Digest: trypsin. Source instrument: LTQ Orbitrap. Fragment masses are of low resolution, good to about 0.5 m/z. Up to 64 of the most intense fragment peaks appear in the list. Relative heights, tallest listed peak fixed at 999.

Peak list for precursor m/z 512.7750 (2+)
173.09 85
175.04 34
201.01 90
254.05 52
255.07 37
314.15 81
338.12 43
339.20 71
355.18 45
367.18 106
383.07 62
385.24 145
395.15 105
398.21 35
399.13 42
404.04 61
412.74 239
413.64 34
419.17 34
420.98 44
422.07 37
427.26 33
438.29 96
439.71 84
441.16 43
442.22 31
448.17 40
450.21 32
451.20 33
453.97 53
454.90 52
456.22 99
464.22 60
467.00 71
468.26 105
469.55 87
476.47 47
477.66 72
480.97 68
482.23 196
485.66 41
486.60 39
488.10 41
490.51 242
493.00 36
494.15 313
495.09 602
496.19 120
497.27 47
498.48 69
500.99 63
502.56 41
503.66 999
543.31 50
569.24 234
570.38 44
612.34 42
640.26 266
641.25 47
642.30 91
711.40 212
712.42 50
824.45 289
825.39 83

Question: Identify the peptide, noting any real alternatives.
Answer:
- SILAASSGYR: 0.99

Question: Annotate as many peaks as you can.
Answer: precursor-H2O++ at 503.66 | y8 at 824.45 | y6 at 640.26 | y8++ at 412.74 | y5 at 569.24 | y7 at 711.40 | y4 at 482.23 | b4 at 385.24 | b4-H2O at 367.18 | y3 at 395.15 | b5 at 456.22 | b5-H2O at 438.29 | b2 at 201.01 | a2 at 173.09 | y8 13C at 825.39 | b3 at 314.15 | y4-H2O at 464.22 | b6 at 543.31 | y7 13C at 712.42 | y6 13C at 641.25 | y5 13C at 570.38 | y2 at 338.12 | b7-H2O at 612.34 | y1 at 175.04

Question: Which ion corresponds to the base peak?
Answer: The signal at m/z 503.66 corresponds to precursor-H2O++, namely the whole peptide after loss of water.

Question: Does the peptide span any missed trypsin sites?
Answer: The peptide contains none.

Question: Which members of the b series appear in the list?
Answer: b2, b3, b4, b5 and b6.

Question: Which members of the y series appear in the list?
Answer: y1, y2, y3, y4, y5, y6, y7 and y8.